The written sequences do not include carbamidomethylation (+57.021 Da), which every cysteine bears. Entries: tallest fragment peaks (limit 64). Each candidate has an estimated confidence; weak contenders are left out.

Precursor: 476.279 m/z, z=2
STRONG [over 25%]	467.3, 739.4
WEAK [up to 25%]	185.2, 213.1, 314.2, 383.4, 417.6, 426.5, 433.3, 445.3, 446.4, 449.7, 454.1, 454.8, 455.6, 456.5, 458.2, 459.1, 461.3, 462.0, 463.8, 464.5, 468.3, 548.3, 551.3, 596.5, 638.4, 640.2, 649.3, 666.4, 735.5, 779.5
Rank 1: VLTSFTGVK (99%)
PTMs: none | Chemical formula: C44H74N10O13 | Monoisotopic mass: 950.5437 Da | Bond coverage: 2 of 8 | Organism: Bacillus subtilis
Explained peaks:
- 185.2: a(2)
- 213.1: b(2)
- 467.3: parent-18^2+
- 638.4: y(6)
- 739.4: y(7)

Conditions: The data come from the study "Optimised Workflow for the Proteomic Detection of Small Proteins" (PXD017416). Species: Bacillus subtilis subsp. subtilis str. 168. The sample: strain: 168 trp+; material: cells; extract: Lys-C digest; method: LTQ Orbitrap Elite, CID. The data were collected using CID fragmentation. Low-resolution MS/MS; allow 0.5 m/z on fragment masses.